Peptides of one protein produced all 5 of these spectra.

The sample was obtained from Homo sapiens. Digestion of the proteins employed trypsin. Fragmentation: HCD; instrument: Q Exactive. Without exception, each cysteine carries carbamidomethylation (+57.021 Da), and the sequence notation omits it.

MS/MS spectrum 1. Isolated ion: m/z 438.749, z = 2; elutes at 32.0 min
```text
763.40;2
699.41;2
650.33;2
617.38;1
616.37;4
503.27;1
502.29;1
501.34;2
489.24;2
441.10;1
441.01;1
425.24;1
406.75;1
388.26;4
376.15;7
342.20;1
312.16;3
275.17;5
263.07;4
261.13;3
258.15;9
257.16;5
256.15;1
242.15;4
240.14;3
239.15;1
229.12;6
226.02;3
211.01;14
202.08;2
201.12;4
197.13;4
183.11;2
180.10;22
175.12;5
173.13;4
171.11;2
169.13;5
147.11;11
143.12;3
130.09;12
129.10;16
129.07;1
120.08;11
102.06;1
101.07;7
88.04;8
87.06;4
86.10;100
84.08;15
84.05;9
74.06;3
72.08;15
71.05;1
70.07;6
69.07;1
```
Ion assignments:
147.11  y1+
275.17  y2+
388.26  y3+
501.34  y4+
616.37  y5+
763.40  y6+
261.13  b2+
376.15  b3+
489.24  b4+
129.10  y1-H2O+
130.09  y1-NH3+
257.16  y2-H2O+
258.15  y2-NH3+
699.41  y6-CH4SO+
197.13  b2-CH4SO+
312.16  b3-CH4SO+
425.24  b4-CH4SO+
406.75  p-CH4SO++
201.12  int(DL-CO)
229.12  int(DL)
242.15  int(LQ)
263.07  int(M[+15.9949]D)
342.20  int(DLL)
84.05  Q-NH3 immonium
84.08  K-NH3 immonium
86.10  L/I immonium
88.04  D immonium
101.07  Q immonium
Leading candidate: LM[+15.9949]DLLQK
Estimated probability: 0.99

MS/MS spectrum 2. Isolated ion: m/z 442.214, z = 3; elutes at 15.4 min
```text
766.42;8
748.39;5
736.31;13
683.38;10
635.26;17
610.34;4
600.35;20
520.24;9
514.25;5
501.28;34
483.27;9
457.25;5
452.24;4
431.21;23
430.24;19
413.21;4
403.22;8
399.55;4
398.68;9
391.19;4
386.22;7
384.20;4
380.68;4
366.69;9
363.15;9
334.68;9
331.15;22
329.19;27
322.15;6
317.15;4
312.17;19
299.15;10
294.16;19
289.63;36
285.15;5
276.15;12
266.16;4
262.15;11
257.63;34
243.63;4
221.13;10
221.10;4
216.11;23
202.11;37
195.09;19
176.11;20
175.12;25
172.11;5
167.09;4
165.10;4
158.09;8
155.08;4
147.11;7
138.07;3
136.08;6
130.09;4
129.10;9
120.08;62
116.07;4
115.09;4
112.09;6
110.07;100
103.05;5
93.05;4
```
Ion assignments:
175.12  y1+
329.19  y3+
165.10  y3++
430.24  y4+
501.28  y5+
600.35  y6+
195.09  b2+
294.16  b3+
431.21  b4+
216.11  b4++
289.63  b5++
363.15  b6++
158.09  y1-NH3+
312.17  y3-NH3+
483.27  y5-H2O+
683.38  y7-CH4SO+
276.15  b3-H2O+
514.25  b5-CH4SO+
167.09  a2+
266.16  a3+
403.22  a4+
155.08  int(PG)
110.07  H immonium
112.09  R-NH3 immonium
Leading candidate: HGVHM[+15.9949]M[+15.9949]VATPGR
Estimated probability: 0.99

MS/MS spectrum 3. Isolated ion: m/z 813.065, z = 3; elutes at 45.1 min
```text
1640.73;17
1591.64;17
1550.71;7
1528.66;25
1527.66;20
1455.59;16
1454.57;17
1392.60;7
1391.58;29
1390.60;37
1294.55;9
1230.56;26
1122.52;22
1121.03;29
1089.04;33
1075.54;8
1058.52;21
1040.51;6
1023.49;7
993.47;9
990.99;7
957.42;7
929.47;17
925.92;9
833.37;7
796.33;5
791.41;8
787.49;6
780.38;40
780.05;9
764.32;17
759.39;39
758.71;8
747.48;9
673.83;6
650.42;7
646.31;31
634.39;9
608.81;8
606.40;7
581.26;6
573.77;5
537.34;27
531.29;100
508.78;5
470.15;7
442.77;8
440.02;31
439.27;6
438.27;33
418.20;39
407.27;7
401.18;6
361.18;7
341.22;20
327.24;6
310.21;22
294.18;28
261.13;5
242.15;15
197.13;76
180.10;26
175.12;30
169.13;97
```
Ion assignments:
175.12  y1+
361.18  y3+
418.20  y4+
531.29  y5+
646.31  y6+
759.39  y7+
993.47  y9+
1122.52  y10+
1294.55  y12+
1454.57  y13+
1591.64  y14+
796.33  y14++
1121.03  y20++
780.05  y21+++
197.13  b2+
294.18  b3+
634.39  b6+
401.18  y4-NH3+
929.47  y9-CH4SO+
1230.56  y12-CH4SO+
1640.73  y15-CH4SO+
957.42  y17-H2O++
1089.04  y20-CH4SO++
1058.52  b20-H2O++
169.13  a2+
606.40  a6+
242.15  int(LQ)
261.13  int(M[+15.9949]L)
310.21  int(PVL)
341.22  int(VLQ)
407.27  int(PPVL)
438.27  int(PVLQ)
470.15  int(HCGD)
650.42  int(PVLQVL)
Leading candidate: VPPVLQVLHCGDESM[+15.9949]LDIGGER
Estimated probability: 0.98

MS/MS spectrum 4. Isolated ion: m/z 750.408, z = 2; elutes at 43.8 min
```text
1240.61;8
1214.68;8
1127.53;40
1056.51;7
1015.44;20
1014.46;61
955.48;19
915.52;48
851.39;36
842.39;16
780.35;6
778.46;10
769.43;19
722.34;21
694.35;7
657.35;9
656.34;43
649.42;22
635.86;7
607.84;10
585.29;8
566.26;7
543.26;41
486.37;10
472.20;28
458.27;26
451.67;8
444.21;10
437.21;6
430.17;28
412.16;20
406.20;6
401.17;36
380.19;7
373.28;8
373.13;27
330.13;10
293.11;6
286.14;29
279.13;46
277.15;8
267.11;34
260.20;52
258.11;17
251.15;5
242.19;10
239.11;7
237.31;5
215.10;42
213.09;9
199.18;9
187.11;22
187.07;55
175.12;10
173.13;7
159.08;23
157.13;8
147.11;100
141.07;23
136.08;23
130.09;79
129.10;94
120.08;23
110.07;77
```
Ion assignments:
147.11  y1+
260.20  y2+
373.28  y3+
486.37  y4+
649.42  y5+
778.46  y6+
915.52  y7+
458.27  y7++
1214.68  y10+
607.84  y10++
187.07  b2+
286.14  b3+
401.17  b4+
472.20  b5+
585.29  b6+
722.34  b7+
851.39  b8+
1014.46  b9+
1127.53  b10+
1240.61  b11+
129.10  y1-H2O+
130.09  y1-NH3+
242.19  y2-H2O+
159.08  a2+
444.21  a5+
694.35  a7+
187.11  int(DV-CO)
215.10  int(DV)
239.11  int(HE-CO)
251.15  int(IH)
267.11  int(HE)
277.15  int(YL)
293.11  int(EY)
330.13  int(DVD)
380.19  int(IHE)
406.20  int(EYL)
412.16  int(HEY-H2O)
430.17  int(HEY)
437.21  int(DAIH)
543.26  int(IHEY)
110.07  H immonium
136.08  Y immonium
Leading candidate: ADVDAIHEYLLLK
Estimated probability: 0.99

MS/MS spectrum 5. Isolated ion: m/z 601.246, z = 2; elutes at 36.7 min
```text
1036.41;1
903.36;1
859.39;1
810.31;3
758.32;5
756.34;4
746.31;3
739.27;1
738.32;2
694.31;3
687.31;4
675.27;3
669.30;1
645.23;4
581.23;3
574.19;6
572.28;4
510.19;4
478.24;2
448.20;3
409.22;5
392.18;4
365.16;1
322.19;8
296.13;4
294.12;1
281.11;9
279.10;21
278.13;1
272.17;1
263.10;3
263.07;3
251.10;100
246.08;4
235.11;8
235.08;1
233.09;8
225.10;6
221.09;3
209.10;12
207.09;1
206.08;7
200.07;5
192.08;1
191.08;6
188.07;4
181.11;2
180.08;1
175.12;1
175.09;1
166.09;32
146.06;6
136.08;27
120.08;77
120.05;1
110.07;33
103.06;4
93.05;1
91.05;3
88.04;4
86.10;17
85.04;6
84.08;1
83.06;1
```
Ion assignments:
166.09  y1+
281.11  y2+
739.27  y6+
810.31  y7+
279.10  b2+
392.18  b3+
687.31  b6+
1036.41  b9+
263.10  y2-H2O+
675.27  y6-CH4SO+
746.31  y7-CH4SO+
859.39  y8-CH4SO+
669.30  b6-H2O+
756.34  b7-H2O+
903.36  b8-H2O+
88.04  a1+
251.10  a2+
181.11  int(AH-CO)
207.09  int(HS-H2O)
209.10  int(AH)
225.10  int(HS)
235.08  int(SM[+15.9949])
263.07  int(M[+15.9949]D)
278.13  int(AHS-H2O)
296.13  int(AHS)
322.19  int(LAH)
409.22  int(LAHS)
86.10  L/I immonium
110.07  H immonium
120.08  F immonium
136.08  Y immonium
Leading candidate: DYLAHSSM[+15.9949]DF
Estimated probability: 0.99

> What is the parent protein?
Probable ATP-dependent RNA helicase DDX41 (DDX41, Q9UJV9).

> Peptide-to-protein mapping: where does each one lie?
HGVHMMVATPGR (312-323), LMDLLQK (324-330), ADVDAIHEYLLLK (443-455), VPPVLQVLHCGDESMLDIGGER (559-580), DYLAHSSMDF (613-622).

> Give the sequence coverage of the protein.
The coverage comes to 64 of 622 residues, or 10%.